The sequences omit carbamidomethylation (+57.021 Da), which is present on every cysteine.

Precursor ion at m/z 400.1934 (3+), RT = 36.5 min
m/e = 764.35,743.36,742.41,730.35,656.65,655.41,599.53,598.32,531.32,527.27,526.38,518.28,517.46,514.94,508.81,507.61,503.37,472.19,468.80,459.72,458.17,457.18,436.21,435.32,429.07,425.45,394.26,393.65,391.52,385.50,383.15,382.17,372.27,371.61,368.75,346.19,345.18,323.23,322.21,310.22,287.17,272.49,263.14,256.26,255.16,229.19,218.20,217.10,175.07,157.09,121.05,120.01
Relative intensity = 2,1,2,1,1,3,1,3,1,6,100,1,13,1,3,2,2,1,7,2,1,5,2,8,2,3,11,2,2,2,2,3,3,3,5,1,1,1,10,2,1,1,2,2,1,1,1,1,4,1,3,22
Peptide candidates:
#1 FN[Deamidated]GHSGYIFR: 99%
Chemical formula: C56H75N15O15; Precursor error: +1.4 ppm; Protein: Probable endolytic peptidoglycan transglycosylase RlpA (rlpA, U1FE69); Measured neutral mass: 1197.558 Da
What each peak is:
120.01  Imm-F
175.07  y1
263.14  b2
322.21  y2
394.26  p-H2O+++
435.32  y3
436.21  y3 13C
457.18  b4
458.17  b4 13C
468.80  y8++
517.46  y9-H2O++
526.38  y9++
598.32  y4
655.41  y5
742.41  y6
743.36  y6 13C
764.35  b7

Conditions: Origin (species): Cutibacterium granulosum DSM 20700. The peptides result from digestion with trypsin. Instrument: Orbitrap Fusion Lumos; fragmentation: CID. Expect fragment mass errors of up to 0.5 m/z.